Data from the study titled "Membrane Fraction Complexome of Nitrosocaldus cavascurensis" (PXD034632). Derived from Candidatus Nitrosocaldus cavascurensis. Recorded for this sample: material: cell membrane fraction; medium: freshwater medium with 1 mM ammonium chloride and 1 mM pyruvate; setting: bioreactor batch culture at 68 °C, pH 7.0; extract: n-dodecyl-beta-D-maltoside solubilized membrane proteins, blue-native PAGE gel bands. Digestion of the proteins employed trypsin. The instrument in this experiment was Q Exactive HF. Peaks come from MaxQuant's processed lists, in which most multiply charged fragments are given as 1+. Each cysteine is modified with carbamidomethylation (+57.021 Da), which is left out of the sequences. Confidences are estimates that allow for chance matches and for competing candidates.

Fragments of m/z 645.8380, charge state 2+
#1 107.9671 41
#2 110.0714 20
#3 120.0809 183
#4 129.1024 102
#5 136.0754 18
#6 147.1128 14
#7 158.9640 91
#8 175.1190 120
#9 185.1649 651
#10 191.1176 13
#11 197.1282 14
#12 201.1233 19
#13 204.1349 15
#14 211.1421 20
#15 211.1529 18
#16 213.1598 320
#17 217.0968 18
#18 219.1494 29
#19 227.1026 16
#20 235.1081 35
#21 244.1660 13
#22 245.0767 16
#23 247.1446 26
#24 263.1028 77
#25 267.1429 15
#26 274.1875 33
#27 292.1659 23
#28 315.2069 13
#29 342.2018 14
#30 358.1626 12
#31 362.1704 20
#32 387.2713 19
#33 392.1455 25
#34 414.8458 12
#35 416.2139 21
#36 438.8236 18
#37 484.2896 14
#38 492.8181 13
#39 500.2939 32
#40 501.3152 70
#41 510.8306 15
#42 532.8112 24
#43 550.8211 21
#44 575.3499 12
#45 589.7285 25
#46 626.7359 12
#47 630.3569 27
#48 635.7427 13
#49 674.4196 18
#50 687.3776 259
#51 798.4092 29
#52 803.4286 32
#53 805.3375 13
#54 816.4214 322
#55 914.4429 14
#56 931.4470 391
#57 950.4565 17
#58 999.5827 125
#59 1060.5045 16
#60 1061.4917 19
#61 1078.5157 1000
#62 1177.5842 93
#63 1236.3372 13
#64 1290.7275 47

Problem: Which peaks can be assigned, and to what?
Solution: 120.08 -> imm(F), 175.12 -> y1, 185.16 -> a2, 213.16 -> b2, 219.15 -> internal-VF-CO, 235.11 -> internal-FD-CO, 245.08 -> internal-DE, 247.14 -> internal-VF, 263.10 -> internal-FD, 274.19 -> y2, 362.17 -> internal-VFD, 387.27 -> y3, 392.15 -> internal-FDE, 484.29 -> y4-NH3, 501.32 -> y4, 630.36 -> y5, 687.38 -> y6, 798.41 -> y7-H2O, 816.42 -> y7, 931.45 -> y8, 1060.50 -> y9-H2O, 1061.49 -> y9-NH3, 1078.52 -> y9, 1177.58 -> y10

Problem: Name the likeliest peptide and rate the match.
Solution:
* IVFDEGENIVR (99%)

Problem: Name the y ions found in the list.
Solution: y1, y2, y3, y4, y5, y6, y7, y8, y9 and y10.